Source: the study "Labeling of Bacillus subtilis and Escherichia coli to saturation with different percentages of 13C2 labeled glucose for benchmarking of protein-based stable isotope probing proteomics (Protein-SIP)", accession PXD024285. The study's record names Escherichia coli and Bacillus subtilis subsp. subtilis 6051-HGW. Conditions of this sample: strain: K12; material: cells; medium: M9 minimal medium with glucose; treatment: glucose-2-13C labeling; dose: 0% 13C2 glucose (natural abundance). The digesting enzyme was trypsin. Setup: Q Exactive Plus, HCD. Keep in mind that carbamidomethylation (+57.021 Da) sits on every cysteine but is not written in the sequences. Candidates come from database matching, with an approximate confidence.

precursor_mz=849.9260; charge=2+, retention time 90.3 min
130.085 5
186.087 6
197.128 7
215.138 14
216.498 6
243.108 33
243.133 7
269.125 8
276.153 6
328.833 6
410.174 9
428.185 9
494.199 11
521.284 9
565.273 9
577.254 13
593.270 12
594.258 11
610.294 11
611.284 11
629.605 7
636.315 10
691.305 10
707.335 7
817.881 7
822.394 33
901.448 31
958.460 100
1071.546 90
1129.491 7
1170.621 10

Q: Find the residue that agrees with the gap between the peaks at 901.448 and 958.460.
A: Peak-to-peak difference 57.012; matches glycine (G), residue mass 57.021.

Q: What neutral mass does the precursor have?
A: With 1.00728 as the proton mass, (m/z − 1.00728) × 2 = 1697.837 Da.

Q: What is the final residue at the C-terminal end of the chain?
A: Lysine [K].

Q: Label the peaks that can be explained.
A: 276.153 (y2 +EK), 577.254 (y4 +WD), 691.305 (y5 +N), 901.448 (y7 +PL), 958.460 (y8 +G), 1071.546 (y9 +I), 1170.621 (y10 +V), 186.087 (b2 +AN), 243.108 (b3 +G), 428.185 (b5 +AN), 130.085 (y1-17), 410.174 (b5-18), 610.294 (b7-18), 611.284 (b7-17)

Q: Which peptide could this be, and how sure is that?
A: ANGANTVIGPLNWDEK
Est. probability: 0.99
Lower-ranked matches: none found